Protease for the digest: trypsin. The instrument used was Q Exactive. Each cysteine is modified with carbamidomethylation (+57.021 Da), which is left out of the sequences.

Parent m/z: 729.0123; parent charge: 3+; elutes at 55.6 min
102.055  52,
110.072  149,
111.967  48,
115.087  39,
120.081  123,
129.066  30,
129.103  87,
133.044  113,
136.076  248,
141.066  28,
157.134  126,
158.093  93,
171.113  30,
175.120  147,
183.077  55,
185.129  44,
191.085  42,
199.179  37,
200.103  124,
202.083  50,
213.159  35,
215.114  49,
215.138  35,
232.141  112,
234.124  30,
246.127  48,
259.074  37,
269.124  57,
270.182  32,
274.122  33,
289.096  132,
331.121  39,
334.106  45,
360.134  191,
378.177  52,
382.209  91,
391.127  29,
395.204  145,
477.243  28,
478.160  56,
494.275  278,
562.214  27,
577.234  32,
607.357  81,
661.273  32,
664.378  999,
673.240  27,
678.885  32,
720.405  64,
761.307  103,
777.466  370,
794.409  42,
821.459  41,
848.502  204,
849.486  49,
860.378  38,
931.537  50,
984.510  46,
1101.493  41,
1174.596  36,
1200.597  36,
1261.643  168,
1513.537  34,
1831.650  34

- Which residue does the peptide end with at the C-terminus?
  Residue: arginine (R).

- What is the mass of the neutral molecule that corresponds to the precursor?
  2184.015 Da, the result of (m/z minus 1.00728) times 3.

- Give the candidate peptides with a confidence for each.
  AQCLCGAVSGGEM[Oxidation]ALGIVYGR
Confidence in the match: secure

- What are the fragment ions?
  102.055: E immonium
129.066: int GA
133.044: C(cam) immonium
136.076: Y immonium
157.134: int AL-CO
158.093: y1-NH3
171.113: int AV
175.120: y1
183.077: b2-NH3
185.129: int AL
200.103: b2
202.083: int SGG
213.159: int IV
215.114: y2-NH3
232.141: y2
246.127: int CL-CO
270.182: int GIV
274.122: int CL
289.096: int QC
334.106: int GEM[Oxidation]
360.134: b3
378.177: y3-NH3
391.127: int GGEM[Oxidation]
395.204: y3
477.243: y4-NH3
494.275: y4
562.214: int QCLC
607.357: y5
664.378: y6
673.240: b6-NH3
761.307: b7
777.466: y7
848.502: y8
860.378: b8
931.537: y9-CH4SO

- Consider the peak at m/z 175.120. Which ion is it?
  You are looking at y1 at m/z 175.120, which corresponds to the last residue (R), charge 1+.